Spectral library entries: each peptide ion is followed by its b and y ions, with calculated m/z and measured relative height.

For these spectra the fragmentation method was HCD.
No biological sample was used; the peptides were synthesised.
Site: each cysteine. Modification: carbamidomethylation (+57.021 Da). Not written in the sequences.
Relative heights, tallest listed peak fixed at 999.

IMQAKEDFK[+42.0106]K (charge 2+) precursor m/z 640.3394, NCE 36
147.113 470 y1
245.132 340 b2
317.218 689 y2
373.190 330 b3
418.729 100 y6++
444.228 160 b4
454.248 70 y7++
464.287 599 y3
518.277 120 y8++
579.314 390 y4
583.797 500 y9++
708.356 639 y5
816.392 110 b7
836.451 639 y6
907.488 999 y7
963.460 80 b8
1035.547 300 y8
1133.566 20 b9
1166.587 170 y9

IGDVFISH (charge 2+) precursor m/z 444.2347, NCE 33
156.077 999 y1
171.113 120 b2
243.109 689 y2
286.140 200 b3
356.193 170 y3
503.261 160 y4
532.277 50 b5
602.330 80 y5
717.357 60 y6
774.378 290 y7

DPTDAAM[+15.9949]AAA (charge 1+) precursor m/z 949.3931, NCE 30
314.135 310 b3
379.165 160 y4
429.162 240 b4
500.199 589 b5
571.236 999 b6
718.271 480 b7
789.308 629 b8
860.345 160 b9

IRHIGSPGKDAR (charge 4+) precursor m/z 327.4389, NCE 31
175.119 210 y1
204.129 90 b3++
245.143 30 y4++
246.156 999 y2
260.671 20 b4++
270.192 250 b2
273.653 20 y5++
289.182 120 b5++
322.180 549 y6++
332.698 270 b6++
346.521 20 y10+++
354.533 10 b10+++
361.183 629 y3
365.696 60 y7++
381.224 20 b7++
394.206 70 y8++
398.555 30 y11+++
407.251 509 b3
409.735 30 b8++
450.749 10 y9++
489.278 80 y4
520.335 30 b4
546.299 250 y5
577.357 60 b5
643.352 120 y6
664.389 150 b6
787.406 30 y8

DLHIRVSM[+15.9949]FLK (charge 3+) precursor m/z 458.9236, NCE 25
147.113 140 y1
229.118 130 b2
260.197 30 y2
318.185 70 b5++
366.177 180 b3
367.719 20 b6++
411.235 30 b7++
448.755 140 y7++
479.261 30 b4
484.753 140 b8++
505.297 450 y8++
554.301 20 y4
558.287 300 b9++
573.826 999 y9++
614.829 60 b10++
635.362 80 b5
641.333 20 y5
740.401 30 y6
968.498 10 b8
1115.567 20 b9

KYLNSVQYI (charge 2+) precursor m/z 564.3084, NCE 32
132.102 629 y1
292.166 50 b2
295.165 999 y2
303.666 30 b5++
353.200 50 b6++
405.250 70 b3
417.229 20 b7++
423.224 30 y3
498.761 20 b8++
519.293 90 b4
606.325 460 b5
705.393 649 b6
833.452 969 b7
996.515 230 b8

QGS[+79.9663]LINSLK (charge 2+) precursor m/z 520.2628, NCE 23
147.113 220 y1
186.087 60 b2
260.197 90 y2
347.229 240 y3
353.086 30 b3
461.272 999 y4
574.356 599 y5
579.254 20 b5
687.440 130 y6
854.438 80 y7
911.460 70 y8

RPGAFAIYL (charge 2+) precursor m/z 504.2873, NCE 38
132.102 260 y1
254.161 10 b2
295.165 420 y2
300.666 30 b6++
382.220 40 b4
529.288 180 b5
600.325 999 b6
697.392 20 y6
713.409 739 b7
876.473 90 b8

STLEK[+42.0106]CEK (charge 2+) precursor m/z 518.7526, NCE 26
147.113 90 y1
189.087 539 b2
276.155 40 y2
302.171 50 b3
368.171 30 y5++
424.713 999 y6++
431.214 60 b4
436.186 200 y3
475.237 150 y7++
601.319 20 b5
606.292 490 y4
735.334 809 y5
848.418 859 y6
949.466 20 y7

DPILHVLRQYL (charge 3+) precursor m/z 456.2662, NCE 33
132.102 300 y1
213.087 190 b2
288.661 30 b5++
295.165 80 y2
326.171 90 b3
396.242 30 y6++
423.224 10 y3
439.255 60 b4
464.772 999 y7++
472.787 20 b8++
521.314 400 y8++
536.817 50 b9++
576.314 60 b5
577.856 300 y9++
579.325 250 y4
626.382 120 y10++
675.382 40 b6
692.409 579 y5
791.477 440 y6
928.536 190 y7
1041.620 40 y8

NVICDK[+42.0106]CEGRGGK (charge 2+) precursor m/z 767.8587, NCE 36
214.119 879 b2
261.156 50 y3
327.203 170 b3
467.232 70 y8++
474.278 240 y5
603.321 60 y6
604.761 360 y10++
661.303 300 y11++
763.352 170 y7
933.457 420 y8
1048.484 350 y9
1208.515 999 y10
1321.599 490 y11